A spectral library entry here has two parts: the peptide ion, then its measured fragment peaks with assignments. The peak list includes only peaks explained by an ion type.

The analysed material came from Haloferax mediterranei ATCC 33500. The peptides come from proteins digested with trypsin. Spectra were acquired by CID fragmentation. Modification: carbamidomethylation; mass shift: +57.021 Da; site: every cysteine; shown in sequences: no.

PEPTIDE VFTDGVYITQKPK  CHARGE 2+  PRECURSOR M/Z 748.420
72.080	14	imm. V
120.081	29	imm. F
147.114	34	y1
219.150	49	a2
244.164	29	y2
247.144	59	b2
372.258	15	y3
463.224	19	b4
520.245	29	b5
601.370	16	y5
625.345	100	y11 2+
714.447	13	y6
739.408	63	parent-H2O 2+
877.519	17	y7
1249.692	17	y11
Confidence: 90%

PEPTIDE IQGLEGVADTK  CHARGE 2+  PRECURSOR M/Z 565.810
86.095	100	imm. L/I
147.113	8	y1
225.123	19	b2-NH3
242.150	31	b2
248.162	34	y2
299.173	18	b3
363.182	9	y3
434.225	17	y4
500.258	31	y10-H2O 2+
509.266	28	y10 2+
541.306	9	b5
590.322	15	y6
697.384	8	b7
719.356	27	y7
832.438	13	y8
889.462	51	y9
Confidence: 99%

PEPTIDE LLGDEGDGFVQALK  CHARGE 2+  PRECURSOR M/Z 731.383
86.095	96	imm. L/I
101.071	7	imm. Q
147.113	20	y1
199.181	100	a2
227.173	74	b2
245.075	8	internal-DE
260.198	17	y2
284.201	12	b3
331.227	23	y3
399.226	21	b4
459.289	20	y4
528.266	19	b5
532.270	17	y10 2+
567.272	8	b6-H2O
609.786	7	y12-NH3 2+
618.299	14	y12 2+
674.836	27	y13 2+
722.380	18	parent-H2O 2+
762.454	19	y7
877.472	13	y8
934.495	23	y9
1178.568	14	y11
1235.590	61	y12
Confidence: 99%

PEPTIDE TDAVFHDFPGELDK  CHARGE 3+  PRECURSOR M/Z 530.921
70.064	22	imm. P
72.080	32	imm. V
74.059	52	y1 2+
84.044	6	imm. E-H2O
86.096	51	imm. L/I
102.055	8	imm. E
110.070	6	imm. H
120.080	11	imm. F
189.088	23	a2
217.082	40	b2
262.141	8	y2
288.115	7	b3
525.244	13	parent-NH3 3+
529.247	9	y9 2+
534.257	5	b5
561.284	11	y5
602.782	16	y10 2+
658.334	11	y6
687.840	100	y12 2+
745.354	37	y13 2+
Confidence: 99%